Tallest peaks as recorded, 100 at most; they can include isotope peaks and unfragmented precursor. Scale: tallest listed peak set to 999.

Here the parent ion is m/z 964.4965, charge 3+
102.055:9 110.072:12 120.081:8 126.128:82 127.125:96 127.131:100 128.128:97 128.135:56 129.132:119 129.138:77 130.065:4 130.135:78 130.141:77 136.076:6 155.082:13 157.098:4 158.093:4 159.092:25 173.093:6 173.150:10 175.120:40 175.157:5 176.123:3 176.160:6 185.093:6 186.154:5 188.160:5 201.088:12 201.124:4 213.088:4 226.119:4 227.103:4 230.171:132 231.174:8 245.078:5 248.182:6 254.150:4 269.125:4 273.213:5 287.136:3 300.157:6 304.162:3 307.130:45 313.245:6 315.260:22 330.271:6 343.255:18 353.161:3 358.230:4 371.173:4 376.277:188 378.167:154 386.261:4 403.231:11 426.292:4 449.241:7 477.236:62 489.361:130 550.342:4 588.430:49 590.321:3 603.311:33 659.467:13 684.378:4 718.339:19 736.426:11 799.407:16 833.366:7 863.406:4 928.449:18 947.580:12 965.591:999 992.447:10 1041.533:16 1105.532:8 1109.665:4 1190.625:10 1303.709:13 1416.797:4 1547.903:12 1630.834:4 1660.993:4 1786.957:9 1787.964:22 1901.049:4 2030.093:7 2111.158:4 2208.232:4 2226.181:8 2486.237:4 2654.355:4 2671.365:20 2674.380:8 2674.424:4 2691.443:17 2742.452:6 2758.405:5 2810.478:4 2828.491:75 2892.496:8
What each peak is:
* 175.120 = y1 +R
* 304.162 = y2 +E
* 403.231 = y3 +V
* 603.311 = y5 +AE
* 718.339 = y6 +D
* 833.366 = y7 +D
* 1190.625 = y8 +K[+229.1629]
* 1303.709 = y9 +I
* 1416.797 = y10 +I
* 1786.957 = y13 +PSW
* 343.255 = b1 +[+229.1629]-L
* 863.406 = b5
* 992.447 = b6 +E
* 1105.532 = b7 +L
* 158.093 = y1-NH3
* 287.136 = y2-NH3
* 426.292 = b2-CH4SO
* 684.378 = b4-CH4SO
* 799.407 = b5-CH4SO
* 928.449 = b6-CH4SO
* 1041.533 = b7-CH4SO
* 315.260 = a1
* 102.055 = imm(E)
* 159.092 = imm(W)
* 230.171 = whole tag
* 126.128 = tag reporter
* 127.125 = tag reporter
* 127.131 = tag reporter
* 128.128 = tag reporter
* 128.135 = tag reporter
* 129.132 = tag reporter
* 129.138 = tag reporter
* 130.135 = tag reporter
* 130.141 = tag reporter
* 176.123 = y1 isotope
* 231.174 = whole tag isotope
Candidate: [+229.1629]-LM[+15.9949]EEDELPSWIIK[+229.1629]DDAEVER - confident
PTMs: a TMT 6/10/11-plex tag on the N-terminus, oxidation on M2 and a TMT 6/10/11-plex tag on K13; Elemental formula: C121[13C]8H205N27[15N]2O43S; Calculated mass: 2890.4676 Da; Explained intensity: 37%; Backbone bonds with an ion: 13 of 19; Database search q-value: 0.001; Residues the ladder does not order: M2-D5, P8-W10, A16-E17

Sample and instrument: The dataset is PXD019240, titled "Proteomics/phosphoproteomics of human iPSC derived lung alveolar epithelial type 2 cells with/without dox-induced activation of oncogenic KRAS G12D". Sample from Homo sapiens. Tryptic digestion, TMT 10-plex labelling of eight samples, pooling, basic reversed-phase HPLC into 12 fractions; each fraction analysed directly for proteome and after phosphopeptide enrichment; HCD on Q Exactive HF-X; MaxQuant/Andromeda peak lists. Conditions of this sample: strain: iPSC line with NKX2-1 GFP and SFTPC tdTomato reporters; material: iPSC-derived alveolar epithelial type 2 cells; genotype: doxycycline-inducible KRAS G12D in AAVS1; extract: whole proteome; tmt mix: doxycycline vs vehicle. Peptides were generated by digestion with trypsin. Acquisition instrument: Q Exactive HF-X. The software merged each recognised isotope cluster into one peak at charge 1.